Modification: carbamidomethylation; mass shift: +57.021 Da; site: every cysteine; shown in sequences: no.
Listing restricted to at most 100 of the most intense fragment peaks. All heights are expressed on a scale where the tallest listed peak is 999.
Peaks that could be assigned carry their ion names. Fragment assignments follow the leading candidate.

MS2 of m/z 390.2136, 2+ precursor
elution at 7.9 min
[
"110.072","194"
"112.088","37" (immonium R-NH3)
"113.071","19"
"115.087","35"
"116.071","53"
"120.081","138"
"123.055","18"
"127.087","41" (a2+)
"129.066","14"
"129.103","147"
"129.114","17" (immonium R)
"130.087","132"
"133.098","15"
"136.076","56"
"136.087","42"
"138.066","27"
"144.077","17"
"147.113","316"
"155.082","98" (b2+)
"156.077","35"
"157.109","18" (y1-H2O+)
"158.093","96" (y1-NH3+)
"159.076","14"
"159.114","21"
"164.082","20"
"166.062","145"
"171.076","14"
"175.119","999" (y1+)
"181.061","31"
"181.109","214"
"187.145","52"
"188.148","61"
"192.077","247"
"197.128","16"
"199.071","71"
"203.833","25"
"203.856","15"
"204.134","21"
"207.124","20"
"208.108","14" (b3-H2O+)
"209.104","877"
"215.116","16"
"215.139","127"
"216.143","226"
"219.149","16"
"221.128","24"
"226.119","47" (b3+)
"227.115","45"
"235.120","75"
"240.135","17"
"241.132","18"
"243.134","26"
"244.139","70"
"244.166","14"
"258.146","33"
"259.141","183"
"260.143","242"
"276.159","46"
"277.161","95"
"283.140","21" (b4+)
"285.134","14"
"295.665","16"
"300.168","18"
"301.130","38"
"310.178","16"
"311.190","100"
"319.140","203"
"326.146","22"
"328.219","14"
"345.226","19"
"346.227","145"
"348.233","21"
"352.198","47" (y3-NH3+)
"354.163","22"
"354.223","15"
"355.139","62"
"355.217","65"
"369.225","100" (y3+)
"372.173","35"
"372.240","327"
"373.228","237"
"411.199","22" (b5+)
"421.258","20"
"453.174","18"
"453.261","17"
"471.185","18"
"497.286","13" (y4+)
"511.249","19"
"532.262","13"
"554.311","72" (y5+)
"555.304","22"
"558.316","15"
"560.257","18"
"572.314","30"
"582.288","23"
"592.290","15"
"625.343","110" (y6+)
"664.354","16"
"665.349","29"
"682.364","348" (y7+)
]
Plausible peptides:
* PGAGQPPR - confident
Chemical formula: C33H54N12O10
Error: +5.2 ppm
Intensity explained: 26%
Source protein: Small muscular protein (SMPX, Q9UHP9)
Residues whose order the peaks leave open: none

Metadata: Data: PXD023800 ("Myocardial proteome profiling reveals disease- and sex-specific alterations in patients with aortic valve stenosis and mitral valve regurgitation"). The sample material stems from Homo sapiens. The sample: run type: pooled QC; method: Q Exactive HF-X, label-free data-dependent acquisition, unfractionated. Proteins were digested with trypsin. Fragmentation: HCD.